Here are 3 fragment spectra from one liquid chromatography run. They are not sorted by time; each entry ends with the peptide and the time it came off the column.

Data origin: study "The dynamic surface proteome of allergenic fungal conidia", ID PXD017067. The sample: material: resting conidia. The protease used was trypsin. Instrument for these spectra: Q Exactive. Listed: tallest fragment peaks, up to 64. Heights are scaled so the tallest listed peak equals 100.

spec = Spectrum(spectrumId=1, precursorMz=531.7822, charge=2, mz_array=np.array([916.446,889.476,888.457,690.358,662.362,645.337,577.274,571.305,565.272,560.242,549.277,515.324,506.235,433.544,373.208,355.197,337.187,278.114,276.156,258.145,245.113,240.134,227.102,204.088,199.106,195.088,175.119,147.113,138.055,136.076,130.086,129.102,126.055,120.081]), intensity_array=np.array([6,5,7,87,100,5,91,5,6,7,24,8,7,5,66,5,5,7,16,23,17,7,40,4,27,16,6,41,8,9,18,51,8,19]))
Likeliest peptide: RDAYAIPEK
Chance of being right: 0.99
Marked peaks:
y1: 147.113
y2: 276.156
y3: 373.208
b4: 506.235
b5: 577.274
b6: 690.358
b8: 916.446
y1-H2O: 129.102
y1-NH3: 130.086
y2-H2O: 258.145
y3-H2O: 355.197
b5-NH3: 560.242
a5: 549.277
a6: 662.362
a8: 888.457
int PE-CO: 199.106
int PE: 227.102
immonium Y: 136.076
tR = 16.7 min

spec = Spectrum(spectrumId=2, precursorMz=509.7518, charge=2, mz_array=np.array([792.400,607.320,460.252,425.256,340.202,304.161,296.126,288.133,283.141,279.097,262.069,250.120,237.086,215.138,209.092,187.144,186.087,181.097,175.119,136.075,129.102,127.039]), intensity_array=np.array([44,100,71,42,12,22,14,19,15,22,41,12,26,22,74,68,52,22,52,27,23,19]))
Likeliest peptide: EPGQFGVER
Chance of being right: 0.99
Marked peaks:
y1: 175.119
y2: 304.161
y4: 460.252
y5: 607.320
y7: 792.400
b2-H2O: 209.092
int GQ: 186.087
int PGQ: 283.141
tR = 20.1 min

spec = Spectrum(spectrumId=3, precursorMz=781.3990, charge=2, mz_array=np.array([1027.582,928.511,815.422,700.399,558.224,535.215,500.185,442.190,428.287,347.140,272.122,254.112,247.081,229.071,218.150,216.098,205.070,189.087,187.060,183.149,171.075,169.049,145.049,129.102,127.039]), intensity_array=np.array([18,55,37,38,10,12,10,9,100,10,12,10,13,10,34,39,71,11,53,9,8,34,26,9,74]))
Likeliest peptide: STTNMVLN[+0.9840]GNTPIAK
Chance of being right: 0.99
Marked peaks:
y2: 218.150
y4: 428.287
y7: 700.399
y8: 815.422
y9: 928.511
y10: 1027.582
b2: 189.087
b5: 535.215
y1-H2O: 129.102
b2-H2O: 171.075
b3-H2O: 272.122
int TN: 216.098
int TNM: 347.140
tR = 31.9 min